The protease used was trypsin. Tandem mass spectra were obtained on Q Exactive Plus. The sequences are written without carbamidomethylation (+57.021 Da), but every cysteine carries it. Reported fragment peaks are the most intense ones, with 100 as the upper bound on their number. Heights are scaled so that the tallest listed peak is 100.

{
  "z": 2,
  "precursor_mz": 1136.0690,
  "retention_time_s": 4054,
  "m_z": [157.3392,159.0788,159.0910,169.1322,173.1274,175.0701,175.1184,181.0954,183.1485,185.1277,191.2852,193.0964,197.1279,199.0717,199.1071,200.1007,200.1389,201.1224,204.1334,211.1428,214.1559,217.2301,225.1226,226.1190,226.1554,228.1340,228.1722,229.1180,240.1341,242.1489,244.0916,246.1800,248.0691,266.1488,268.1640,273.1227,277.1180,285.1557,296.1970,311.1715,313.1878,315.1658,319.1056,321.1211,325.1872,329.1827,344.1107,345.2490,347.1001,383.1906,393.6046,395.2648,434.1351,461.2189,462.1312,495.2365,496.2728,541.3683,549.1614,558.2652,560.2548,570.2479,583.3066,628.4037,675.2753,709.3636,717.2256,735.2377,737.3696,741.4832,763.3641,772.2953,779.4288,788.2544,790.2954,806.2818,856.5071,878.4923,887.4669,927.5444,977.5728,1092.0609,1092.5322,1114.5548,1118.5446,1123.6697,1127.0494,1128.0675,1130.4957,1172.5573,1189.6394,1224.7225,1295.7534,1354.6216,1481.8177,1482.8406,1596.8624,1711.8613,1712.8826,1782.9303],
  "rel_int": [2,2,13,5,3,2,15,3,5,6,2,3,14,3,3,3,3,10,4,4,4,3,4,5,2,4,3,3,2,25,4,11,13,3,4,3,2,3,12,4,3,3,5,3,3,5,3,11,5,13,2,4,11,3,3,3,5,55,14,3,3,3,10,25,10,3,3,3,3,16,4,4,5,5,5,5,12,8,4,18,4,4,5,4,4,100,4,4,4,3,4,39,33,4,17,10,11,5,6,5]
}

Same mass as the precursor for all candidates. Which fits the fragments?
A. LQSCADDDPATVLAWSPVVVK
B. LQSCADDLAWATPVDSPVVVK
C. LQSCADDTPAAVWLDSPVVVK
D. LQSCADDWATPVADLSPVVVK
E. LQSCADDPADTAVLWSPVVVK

Best fit: D
Matched fragment ions of the b and y series: 13 for A, 13 for B, 15 for C, 19 for D and 13 for E.

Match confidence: 0.99
Assigned peaks: 1123.6697 -> y11; 541.3683 -> y5; 1224.7225 -> y12; 1295.7534 -> y13; 242.1489 -> b2; 628.4037 -> y6; 927.5444 -> y9; 1481.8177 -> y14; 741.4832 -> y7; 197.1279 -> internal-PV; 248.0691 -> internal-SC; 383.1906 -> internal-PVAD; 159.0910 -> immonium W; 296.1970 -> internal-PVV; 856.5071 -> y8; 1596.8624 -> y15; 434.1351 -> internal-SCAD; 345.2490 -> y3; 246.1800 -> y2; 675.2753 -> b6; 583.3066 -> internal-PVADLS; 201.1224 -> internal-LS; 790.2954 -> b7; 1782.9303 -> y17; 496.2728 -> internal-PVADL; 1711.8613 -> y16; 347.1001 -> internal-CAD; 169.1322 -> internal-PV-CO; 319.1056 -> internal-SCA; 329.1827 -> b3; 225.1226 -> b2-NH3; 1127.0494 -> precursor-H2O 2+; 268.1640 -> internal-PVA; 395.2648 -> internal-PVVV; 311.1715 -> b3-H2O; 214.1559 -> a2; 772.2953 -> b7-H2O; 181.0954 -> internal-TP-H2O; 462.1312 -> internal-CADD; 229.1180 -> internal-DL; 560.2548 -> b5; 199.1071 -> internal-TP; 228.1722 -> y2-H2O; 173.1274 -> internal-LS-CO